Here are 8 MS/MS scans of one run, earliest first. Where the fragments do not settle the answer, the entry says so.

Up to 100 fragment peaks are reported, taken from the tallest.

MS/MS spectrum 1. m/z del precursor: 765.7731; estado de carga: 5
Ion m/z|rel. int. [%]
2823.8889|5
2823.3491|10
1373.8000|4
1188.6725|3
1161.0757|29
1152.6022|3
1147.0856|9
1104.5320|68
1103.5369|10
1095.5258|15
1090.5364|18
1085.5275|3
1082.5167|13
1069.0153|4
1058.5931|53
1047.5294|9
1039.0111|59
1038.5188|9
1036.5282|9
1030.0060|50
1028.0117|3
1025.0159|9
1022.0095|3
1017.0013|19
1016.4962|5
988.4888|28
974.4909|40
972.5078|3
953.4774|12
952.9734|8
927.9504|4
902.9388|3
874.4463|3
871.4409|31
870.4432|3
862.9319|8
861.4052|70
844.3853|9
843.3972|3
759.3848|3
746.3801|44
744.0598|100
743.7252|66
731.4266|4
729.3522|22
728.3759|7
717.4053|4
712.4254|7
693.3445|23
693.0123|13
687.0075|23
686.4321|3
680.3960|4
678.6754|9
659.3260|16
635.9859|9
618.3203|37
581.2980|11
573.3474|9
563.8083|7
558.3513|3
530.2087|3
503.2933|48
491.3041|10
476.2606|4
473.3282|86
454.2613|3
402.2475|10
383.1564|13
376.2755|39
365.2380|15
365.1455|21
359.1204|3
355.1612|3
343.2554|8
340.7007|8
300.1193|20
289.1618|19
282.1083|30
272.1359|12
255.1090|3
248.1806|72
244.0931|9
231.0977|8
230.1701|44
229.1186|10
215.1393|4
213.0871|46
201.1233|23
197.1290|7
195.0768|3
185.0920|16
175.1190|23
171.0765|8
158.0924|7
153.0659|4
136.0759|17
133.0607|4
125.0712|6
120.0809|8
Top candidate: [TMT6plex]-DIASTPHELYRNDYATMLPDSTEIDQDTINR via the M+1 peak
Posterior probability: 0.99
Fragment annotation:
* 861.4052 = y7
* 1104.5320 = b17++
* 1039.0111 = b16++
* 1030.0060 = b16-H2O++
* 503.2933 = y4
* 213.0871 = int. PD
* 230.1701 = whole tag
* 746.3801 = y6
* 974.4909 = y8
* 618.3203 = y5
* 871.4409 = b13++
* 282.1083 = int. PDS-H2O
* 1161.0757 = b18++
* 988.4888 = b15++
* 201.1233 = int. ID-CO
* 175.1190 = y1
* 693.3445 = b16+++ iso1
* 729.3522 = y6-NH3
* 300.1193 = int. PDS
* 289.1618 = y2
* 136.0759 = Imm-Y
* 659.3260 = b15+++
* 185.0920 = int. PD-CO
* 1095.5258 = b17-H2O++
* 693.0123 = b16+++
* 272.1359 = y2-NH3
* 953.4774 = b14++ iso1
* 581.2980 = b13+++
* 402.2475 = y3
* 1103.5369 = y9
* 229.1186 = int. ID
* 244.0931 = int. DQ
* 844.3853 = y7-NH3
* 952.9734 = b14++
* 231.0977 = int. TE
* 862.9319 = b13-NH3++
* 197.1290 = int. TI-H2O
* 158.0924 = y1-NH3
* 728.3759 = y6-H2O
* 215.1393 = int. TI
* 717.4053 = b5
* 476.2606 = b7++
* 1085.5275 = y9-H2O
* 359.1204 = int. DQD
* 843.3972 = y7-H2O
* 530.2087 = int. PDSTE

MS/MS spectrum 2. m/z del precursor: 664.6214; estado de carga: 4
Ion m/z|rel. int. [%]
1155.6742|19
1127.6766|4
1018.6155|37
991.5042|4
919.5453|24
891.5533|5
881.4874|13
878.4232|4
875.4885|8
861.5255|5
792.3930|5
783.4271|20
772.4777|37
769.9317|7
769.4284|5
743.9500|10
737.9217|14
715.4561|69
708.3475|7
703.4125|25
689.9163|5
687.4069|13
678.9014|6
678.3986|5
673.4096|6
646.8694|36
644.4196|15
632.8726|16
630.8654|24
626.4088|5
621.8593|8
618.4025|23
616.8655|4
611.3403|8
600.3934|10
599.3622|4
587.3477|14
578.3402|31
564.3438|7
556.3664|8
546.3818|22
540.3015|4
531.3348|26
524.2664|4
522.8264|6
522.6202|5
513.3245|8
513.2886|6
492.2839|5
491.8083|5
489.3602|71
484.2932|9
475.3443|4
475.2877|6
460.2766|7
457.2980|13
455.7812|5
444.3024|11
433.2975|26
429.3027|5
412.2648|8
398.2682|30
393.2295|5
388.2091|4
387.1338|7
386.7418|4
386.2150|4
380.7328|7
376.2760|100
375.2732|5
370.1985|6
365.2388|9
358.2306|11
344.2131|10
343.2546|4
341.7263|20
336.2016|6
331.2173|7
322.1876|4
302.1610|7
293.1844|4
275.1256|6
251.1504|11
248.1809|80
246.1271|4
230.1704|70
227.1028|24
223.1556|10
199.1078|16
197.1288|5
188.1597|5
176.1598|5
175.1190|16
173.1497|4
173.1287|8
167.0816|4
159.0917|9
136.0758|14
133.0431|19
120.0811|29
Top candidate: [TMT6plex]-TLSLQFVHHIC[Carbamidomethyl]ITC[Carbamidomethyl]PEIK[TMT6plex] via the M+1 peak
Posterior probability: 0.99
Fragment annotation:
* 376.2760 = y1
* 489.3602 = y2
* 230.1704 = whole tag
* 715.4561 = y4
* 1018.6155 = b7
* 772.4777 = b5
* 646.8694 = b9++
* 578.3402 = b8++
* 120.0811 = Imm-F
* 531.3348 = b3
* 703.4125 = b10++
* 227.1028 = int. PE
* 919.5453 = b6
* 618.4025 = y3
* 783.4271 = b11++
* 133.0431 = Imm-C(cam)
* 1155.6742 = b8
* 199.1078 = int. PE-CO
* 644.4196 = b4
* 881.4874 = b13-H2O++
* 444.3024 = b2
* 251.1504 = int. HI
* 358.2306 = y4++
* 600.3934 = y3-H2O
* 223.1556 = int. HI-CO
* 875.4885 = y5
* 513.3245 = b3-H2O
* 331.2173 = b1
* 387.1338 = int. C[Carbamidomethyl]PE
* 275.1256 = int. HH
* 522.6202 = b11+++
* 891.5533 = a6
* 626.4088 = b4-H2O
* 524.2664 = int. HIC[Carbamidomethyl]I
* 1127.6766 = a8
* 388.2091 = int. HHI

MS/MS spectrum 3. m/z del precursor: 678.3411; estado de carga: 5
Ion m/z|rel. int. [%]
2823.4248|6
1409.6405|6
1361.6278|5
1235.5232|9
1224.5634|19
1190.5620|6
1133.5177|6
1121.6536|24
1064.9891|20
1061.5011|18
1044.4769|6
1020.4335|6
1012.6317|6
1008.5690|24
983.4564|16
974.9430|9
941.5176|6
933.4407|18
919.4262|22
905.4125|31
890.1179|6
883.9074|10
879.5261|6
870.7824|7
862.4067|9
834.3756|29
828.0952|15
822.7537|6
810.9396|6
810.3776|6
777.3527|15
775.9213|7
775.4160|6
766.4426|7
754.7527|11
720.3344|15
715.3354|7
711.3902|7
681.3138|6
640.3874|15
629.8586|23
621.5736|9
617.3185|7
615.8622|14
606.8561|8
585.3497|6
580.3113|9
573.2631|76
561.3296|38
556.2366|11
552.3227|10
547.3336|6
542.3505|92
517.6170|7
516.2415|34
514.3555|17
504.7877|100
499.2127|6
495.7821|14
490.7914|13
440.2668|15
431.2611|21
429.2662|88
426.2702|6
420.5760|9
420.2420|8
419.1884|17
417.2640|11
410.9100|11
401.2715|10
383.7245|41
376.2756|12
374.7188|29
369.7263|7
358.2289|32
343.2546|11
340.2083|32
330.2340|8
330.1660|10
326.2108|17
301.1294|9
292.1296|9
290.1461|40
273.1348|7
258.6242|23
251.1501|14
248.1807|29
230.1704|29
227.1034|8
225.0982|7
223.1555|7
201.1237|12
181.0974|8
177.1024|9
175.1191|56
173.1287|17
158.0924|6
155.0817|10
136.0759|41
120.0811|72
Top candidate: [TMT6plex]-QALHSLELHYQAFLRDSQDAGGFGPEDR via the M+1 peak
Posterior probability: 0.99
Fragment annotation:
* 504.7877 = b7++
* 542.3505 = b3
* 429.2662 = b2
* 573.2631 = y5
* 120.0811 = Imm-F
* 175.1191 = y1
* 383.7245 = b5++
* 136.0759 = Imm-Y
* 290.1461 = y2
* 561.3296 = b8++
* 516.2415 = y4
* 358.2289 = b1
* 340.2083 = b4++
* 905.4125 = y9
* 230.1704 = whole tag
* 834.3756 = y8
* 374.7188 = b5-H2O++
* 1121.6536 = b8
* 1008.5690 = b7
* 258.6242 = y4++
* 629.8586 = b9++
* 919.4262 = y17++
* 431.2611 = b6-H2O++
* 1064.9891 = y19++
* 514.3555 = a3
* 173.1287 = int. SL-CO
* 419.1884 = y3
* 983.4564 = y18++
* 720.3344 = y6
* 440.2668 = b6++
* 828.0952 = b19+++
* 777.3527 = y7
* 251.1501 = int. LH
* 495.7821 = b7-H2O++
* 201.1237 = int. SL
* 417.2640 = int. FLR
* 556.2366 = y5-NH3
* 883.9074 = y16++
* 155.0817 = int. GP
* 401.2715 = a2
* 552.3227 = b8-H2O++
* 330.1660 = int. SLE
* 420.5760 = b9+++ iso1
* 292.1296 = int. YQ
* 974.9430 = y18-NH3++
* 1235.5232 = y12
* 301.1294 = int. HY
* 330.2340 = a1
* 420.2420 = b9+++
* 227.1034 = int. PE
* 766.4426 = b5
* 711.3902 = b10++
* 273.1348 = int. HY-CO
* 223.1555 = int. LH-CO
* 870.7824 = b21+++
* 775.9213 = b11++ iso1
* 225.0982 = int. HS
* 1020.4335 = y10
* 499.2127 = y4-NH3
* 810.3776 = y15++
* 158.0924 = y1-NH3
* 775.4160 = b11++
* 1133.5177 = y20++
* 879.5261 = b6
* 810.9396 = b12++

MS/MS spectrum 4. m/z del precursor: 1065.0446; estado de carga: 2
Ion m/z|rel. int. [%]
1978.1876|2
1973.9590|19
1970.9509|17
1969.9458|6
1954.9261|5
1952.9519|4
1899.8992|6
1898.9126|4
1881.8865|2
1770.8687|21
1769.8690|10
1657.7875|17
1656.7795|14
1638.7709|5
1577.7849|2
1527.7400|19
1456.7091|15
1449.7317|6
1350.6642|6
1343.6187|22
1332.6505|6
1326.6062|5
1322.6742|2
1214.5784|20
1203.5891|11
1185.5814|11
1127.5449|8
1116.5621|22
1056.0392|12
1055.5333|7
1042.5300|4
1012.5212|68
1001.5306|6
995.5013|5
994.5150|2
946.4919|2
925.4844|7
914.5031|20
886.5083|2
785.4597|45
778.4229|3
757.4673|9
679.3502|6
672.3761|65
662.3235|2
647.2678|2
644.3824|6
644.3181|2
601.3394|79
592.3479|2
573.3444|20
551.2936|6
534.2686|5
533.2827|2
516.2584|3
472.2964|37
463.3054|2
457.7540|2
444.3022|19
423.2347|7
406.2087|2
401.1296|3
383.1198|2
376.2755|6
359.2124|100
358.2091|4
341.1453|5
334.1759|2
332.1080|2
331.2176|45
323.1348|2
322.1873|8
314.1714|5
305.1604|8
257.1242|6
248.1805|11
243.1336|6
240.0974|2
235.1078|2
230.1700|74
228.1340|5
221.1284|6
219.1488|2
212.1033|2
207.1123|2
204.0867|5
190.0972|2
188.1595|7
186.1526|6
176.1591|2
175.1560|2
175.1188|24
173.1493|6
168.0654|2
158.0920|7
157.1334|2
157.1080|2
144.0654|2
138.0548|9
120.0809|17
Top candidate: [TMT6plex]-EIEAIESDSFVQQTFR via the M+1 peak
Posterior probability: 0.99
Fragment annotation:
* 359.2124 = b1
* 601.3394 = b3
* 230.1700 = whole tag
* 1012.5212 = y8
* 672.3761 = b4
* 785.4597 = b5
* 331.2176 = a1
* 472.2964 = b2
* 175.1188 = y1
* 1343.6187 = y11
* 1116.5621 = b8
* 1770.8687 = y15 iso1
* 573.3444 = a3
* 1214.5784 = y10
* 914.5031 = b6
* 1527.7400 = y13
* 444.3022 = a2
* 120.0809 = Imm-F
* 1657.7875 = y14 iso1
* 1456.7091 = y12
* 1656.7795 = y14
* 1056.0392 = parent-H2O++ iso1
* 1185.5814 = b9-H2O
* 1203.5891 = b9
* 1769.8690 = y15
* 757.4673 = a5
* 322.1873 = y2
* 1127.5449 = y9
* 305.1604 = y2-NH3
* 423.2347 = y3
* 158.0920 = y1-NH3
* 1055.5333 = parent-H2O++
* 925.4844 = y7
* 257.1242 = int. QQ
* 1001.5306 = b7
* 679.3502 = y5
* 1332.6505 = b10-H2O
* 1350.6642 = b10
* 243.1336 = int. IE
* 644.3824 = a4
* 1449.7317 = b11
* 551.2936 = y4
* 1326.6062 = y11-NH3
* 1638.7709 = y14-H2O
* 228.1340 = int. VQ
* 314.1714 = int. IEA
* 995.5013 = y8-NH3
* 534.2686 = y4-NH3
* 778.4229 = y6
* 886.5083 = a6
* 235.1078 = int. SF
* 994.5150 = y8-H2O
* 406.2087 = y3-NH3
* 1322.6742 = a10
* 662.3235 = y5-NH3
* 334.1759 = int. SFV
* 533.2827 = y4-H2O
* 332.1080 = int. ESD
* 1577.7849 = b12
* 157.1080 = y1-H2O
* 207.1123 = int. SF-CO

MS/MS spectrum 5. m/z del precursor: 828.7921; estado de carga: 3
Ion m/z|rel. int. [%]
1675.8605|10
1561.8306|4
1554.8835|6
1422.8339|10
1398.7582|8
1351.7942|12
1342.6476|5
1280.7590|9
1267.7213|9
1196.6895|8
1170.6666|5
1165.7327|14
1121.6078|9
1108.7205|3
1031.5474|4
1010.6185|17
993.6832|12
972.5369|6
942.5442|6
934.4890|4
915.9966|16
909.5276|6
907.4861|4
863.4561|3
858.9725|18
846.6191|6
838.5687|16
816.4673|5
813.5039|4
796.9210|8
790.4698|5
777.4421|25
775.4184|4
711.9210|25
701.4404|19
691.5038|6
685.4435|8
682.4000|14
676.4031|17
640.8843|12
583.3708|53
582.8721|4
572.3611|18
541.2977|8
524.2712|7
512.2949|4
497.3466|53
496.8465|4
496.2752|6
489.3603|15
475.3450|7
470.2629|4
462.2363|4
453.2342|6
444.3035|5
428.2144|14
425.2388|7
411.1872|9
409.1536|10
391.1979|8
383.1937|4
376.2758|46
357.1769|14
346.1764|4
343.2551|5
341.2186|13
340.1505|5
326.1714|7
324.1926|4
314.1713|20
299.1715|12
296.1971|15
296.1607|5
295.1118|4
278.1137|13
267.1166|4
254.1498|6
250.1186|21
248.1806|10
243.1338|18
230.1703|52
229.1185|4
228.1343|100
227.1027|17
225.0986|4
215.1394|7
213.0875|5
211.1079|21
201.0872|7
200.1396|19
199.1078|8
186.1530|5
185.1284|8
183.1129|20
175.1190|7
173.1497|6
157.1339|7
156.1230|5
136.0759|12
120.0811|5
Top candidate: LNLEAINYMAADGDFK[TMT6plex]IK[TMT6plex]
Posterior probability: 0.99
Fragment annotation:
* 228.1343 = b2
* 583.3708 = y6++
* 497.3466 = y4++
* 230.1703 = whole tag
* 376.2758 = y1
* 777.4421 = y10++
* 711.9210 = y9++
* 211.1079 = b2-NH3
* 250.1186 = int. NY-CO
* 314.1713 = int. LEA
* 200.1396 = a2
* 243.1338 = int. LE
* 858.9725 = y11++
* 676.4031 = y8++
* 915.9966 = y12++
* 489.3603 = y2
* 428.2144 = int. NLEA
* 357.1769 = int. NLE
* 1165.7327 = y6
* 341.2186 = b3
* 278.1137 = int. NY
* 136.0759 = Imm-Y
* 299.1715 = int. AIN
* 640.8843 = y7++
* 1351.7942 = y8
* 993.6832 = y4
* 409.1536 = int. NYM
* 1422.8339 = y9
* 1280.7590 = y7
* 185.1284 = int. AI
* 391.1979 = int. INY
* 541.2977 = b5
* 524.2712 = b5-NH3
* 201.0872 = int. EA
* 157.1339 = int. AI-CO
* 215.1394 = int. LE-CO
* 846.6191 = y3
* 453.2342 = b4-NH3
* 972.5369 = y13++
* 296.1607 = int. LEA-H2O
* 120.0811 = Imm-F
* 324.1926 = b3-NH3
* 267.1166 = int. YM-CO
* 470.2629 = b4
* 295.1118 = int. YM
* 907.4861 = y12-NH3++
* 462.2363 = int. AINY
* 1108.7205 = y5

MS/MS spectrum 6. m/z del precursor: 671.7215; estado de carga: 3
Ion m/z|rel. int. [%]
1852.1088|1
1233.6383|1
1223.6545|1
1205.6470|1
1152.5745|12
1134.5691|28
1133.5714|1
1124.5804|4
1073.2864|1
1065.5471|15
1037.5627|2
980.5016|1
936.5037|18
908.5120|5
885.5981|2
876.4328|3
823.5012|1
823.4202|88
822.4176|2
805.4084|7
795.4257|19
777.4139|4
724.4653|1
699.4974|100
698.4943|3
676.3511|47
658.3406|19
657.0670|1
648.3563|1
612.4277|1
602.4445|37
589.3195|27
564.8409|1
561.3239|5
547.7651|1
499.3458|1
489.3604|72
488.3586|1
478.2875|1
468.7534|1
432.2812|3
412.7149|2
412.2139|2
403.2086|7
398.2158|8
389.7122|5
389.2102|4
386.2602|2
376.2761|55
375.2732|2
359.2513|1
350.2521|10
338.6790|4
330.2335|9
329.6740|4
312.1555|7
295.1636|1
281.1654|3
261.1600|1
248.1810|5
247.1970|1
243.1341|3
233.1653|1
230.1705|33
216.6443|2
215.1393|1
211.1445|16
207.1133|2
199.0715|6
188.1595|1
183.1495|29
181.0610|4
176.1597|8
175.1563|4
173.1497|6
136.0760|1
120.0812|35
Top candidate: [TMT6plex]-ALM[Oxidation]DETMK[TMT6plex]ELK[TMT6plex] via the M+1 peak
Posterior probability: 0.98
Fragment annotation:
* 489.3604 = y2
* 376.2761 = y1
* 676.3511 = b4
* 230.1705 = whole tag
* 658.3406 = b4-H2O
* 805.4084 = b5
* 561.3239 = b3
* 648.3563 = a4
* 359.2513 = y1-NH3

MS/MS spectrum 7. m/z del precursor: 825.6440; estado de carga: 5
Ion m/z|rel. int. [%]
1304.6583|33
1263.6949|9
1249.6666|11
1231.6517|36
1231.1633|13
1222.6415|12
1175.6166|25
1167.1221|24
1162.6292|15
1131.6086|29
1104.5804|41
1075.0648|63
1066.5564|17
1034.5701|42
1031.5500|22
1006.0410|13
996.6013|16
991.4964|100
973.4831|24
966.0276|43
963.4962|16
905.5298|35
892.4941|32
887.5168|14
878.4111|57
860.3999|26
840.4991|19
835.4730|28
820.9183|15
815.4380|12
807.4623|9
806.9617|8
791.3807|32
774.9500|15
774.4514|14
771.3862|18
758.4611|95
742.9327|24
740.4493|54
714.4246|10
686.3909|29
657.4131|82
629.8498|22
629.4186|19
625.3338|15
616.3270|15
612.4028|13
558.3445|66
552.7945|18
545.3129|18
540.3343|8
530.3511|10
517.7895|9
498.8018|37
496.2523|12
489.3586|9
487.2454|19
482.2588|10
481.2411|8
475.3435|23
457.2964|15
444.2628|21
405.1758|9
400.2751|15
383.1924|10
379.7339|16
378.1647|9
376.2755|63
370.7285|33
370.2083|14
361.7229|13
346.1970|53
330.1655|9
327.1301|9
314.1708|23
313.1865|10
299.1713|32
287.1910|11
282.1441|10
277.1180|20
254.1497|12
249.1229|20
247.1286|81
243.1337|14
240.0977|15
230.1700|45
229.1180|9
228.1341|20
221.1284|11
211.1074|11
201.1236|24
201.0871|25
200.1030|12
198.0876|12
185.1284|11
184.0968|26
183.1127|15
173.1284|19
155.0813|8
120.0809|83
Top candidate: [TMT6plex]-GIGTVTFEQSIEAVQAISMFNGQLLFDRPMHVK[TMT6plex] via the M+2 peak
Posterior probability: 0.98
Fragment annotation:
* 758.4611 = b6
* 120.0809 = Imm-F
* 657.4131 = b5
* 558.3445 = b4
* 1075.0648 = y16++
* 376.2755 = y1
* 740.4493 = b6-H2O
* 230.1700 = whole tag
* 966.0276 = y14++
* 1034.5701 = b8
* 498.8018 = y6++
* 1231.6517 = b10-H2O
* 905.5298 = b7
* 299.1713 = int. AVQ
* 892.4941 = y13++
* 1131.6086 = y17++
* 686.3909 = y9++
* 835.4730 = y12++
* 201.0871 = int. EA
* 742.9327 = y10++
* 1167.1221 = y18++
* 201.1236 = int. TV
* 475.3435 = y2
* 314.1708 = int. IEA
* 629.8498 = y8++
* 1031.5500 = y15++
* 277.1180 = int. FE
* 249.1229 = int. TF
* 228.1341 = int. VQ
* 629.4186 = a5
* 840.4991 = y5
* 173.1284 = int. TV-CO
* 1066.5564 = y16-NH3++
* 996.6013 = y6
* 457.2964 = b3
* 183.1127 = int. TV-H2O
* 1162.6292 = b9
* 400.2751 = b2
* 370.2083 = int. AVQA
* 243.1337 = int. IE
* 887.5168 = b7-H2O
* 612.4028 = y3
* 1231.1633 = y19++
* 1222.6415 = y30+++
* 200.1030 = int. QA
* 185.1284 = int. AI
* 287.1910 = b1
* 221.1284 = int. TF-CO
* 1249.6666 = b10
* 530.3511 = a4
* 313.1865 = int. QAI
* 330.1655 = int. SIE
* 378.1647 = int. TFE
* 405.1758 = int. FEQ
* 807.4623 = y11++ iso1
* 806.9617 = y11++
* 540.3343 = b4-H2O

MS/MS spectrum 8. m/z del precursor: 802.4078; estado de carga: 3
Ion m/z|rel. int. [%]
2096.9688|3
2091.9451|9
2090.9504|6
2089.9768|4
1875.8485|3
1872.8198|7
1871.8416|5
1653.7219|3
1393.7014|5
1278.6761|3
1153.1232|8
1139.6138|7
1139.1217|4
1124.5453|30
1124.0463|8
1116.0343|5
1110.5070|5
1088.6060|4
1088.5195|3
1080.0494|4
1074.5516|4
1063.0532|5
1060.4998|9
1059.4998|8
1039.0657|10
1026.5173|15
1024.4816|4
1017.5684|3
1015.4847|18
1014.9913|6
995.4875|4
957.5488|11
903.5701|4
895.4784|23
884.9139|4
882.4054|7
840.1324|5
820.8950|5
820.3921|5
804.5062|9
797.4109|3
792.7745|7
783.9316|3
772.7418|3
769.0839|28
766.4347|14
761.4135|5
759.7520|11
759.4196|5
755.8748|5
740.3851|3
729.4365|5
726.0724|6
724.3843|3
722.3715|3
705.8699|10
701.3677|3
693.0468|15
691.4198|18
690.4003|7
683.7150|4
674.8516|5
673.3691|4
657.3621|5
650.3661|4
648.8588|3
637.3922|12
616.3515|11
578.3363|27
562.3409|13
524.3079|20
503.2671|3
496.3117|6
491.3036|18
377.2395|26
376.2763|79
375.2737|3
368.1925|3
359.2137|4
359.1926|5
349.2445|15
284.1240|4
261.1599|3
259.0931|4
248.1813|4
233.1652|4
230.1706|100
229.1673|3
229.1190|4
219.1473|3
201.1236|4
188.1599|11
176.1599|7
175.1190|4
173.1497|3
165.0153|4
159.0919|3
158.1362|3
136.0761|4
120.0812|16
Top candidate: unassigned

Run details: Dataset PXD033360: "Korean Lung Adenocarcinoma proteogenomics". Biological source: Homo sapiens. Digestion enzyme: trypsin. Tandem mass spectra were obtained on Q Exactive by means of HCD fragmentation.